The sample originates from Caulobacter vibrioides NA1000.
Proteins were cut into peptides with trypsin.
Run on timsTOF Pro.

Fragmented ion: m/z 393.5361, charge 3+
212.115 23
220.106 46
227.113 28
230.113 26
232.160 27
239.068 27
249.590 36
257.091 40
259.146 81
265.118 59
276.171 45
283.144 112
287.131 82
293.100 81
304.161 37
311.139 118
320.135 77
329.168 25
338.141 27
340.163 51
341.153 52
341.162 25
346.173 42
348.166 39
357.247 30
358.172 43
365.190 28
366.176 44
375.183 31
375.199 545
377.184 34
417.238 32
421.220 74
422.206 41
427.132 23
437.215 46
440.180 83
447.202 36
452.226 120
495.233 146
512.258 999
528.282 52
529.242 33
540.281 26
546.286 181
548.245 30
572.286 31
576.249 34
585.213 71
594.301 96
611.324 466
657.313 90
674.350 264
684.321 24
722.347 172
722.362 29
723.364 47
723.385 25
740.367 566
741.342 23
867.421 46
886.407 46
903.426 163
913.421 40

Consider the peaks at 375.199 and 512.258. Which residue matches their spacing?
The difference is 137.059, which corresponds to histidine (H), residue mass 137.059.

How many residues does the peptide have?
Its length is 9 residues.

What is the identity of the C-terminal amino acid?
Arginine, R.

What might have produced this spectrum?
KFYEVHAER
Assignment confidence: 98%

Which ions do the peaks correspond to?
ion	m/z
b2-17	259.146
b2	276.171
int FY-28	283.144
y2	304.161
int FY	311.139
int EVH-18	348.166
y3-17	358.172
int EVH	366.176
y3	375.199
b3-18	421.220
b3-17	422.206
int EVHA	437.215
int FYE	440.180
y4-17	495.233
y4	512.258
int YEVH	529.242
y5-17	594.301
y5	611.324
y6-18	722.362
y6	740.367
y7-17	886.407
y7	903.426

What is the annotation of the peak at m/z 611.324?
The signal at m/z 611.324 corresponds to y5, namely the last 5 residues (VHAER), charge 1+.

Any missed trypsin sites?
Yes, 1: after K1.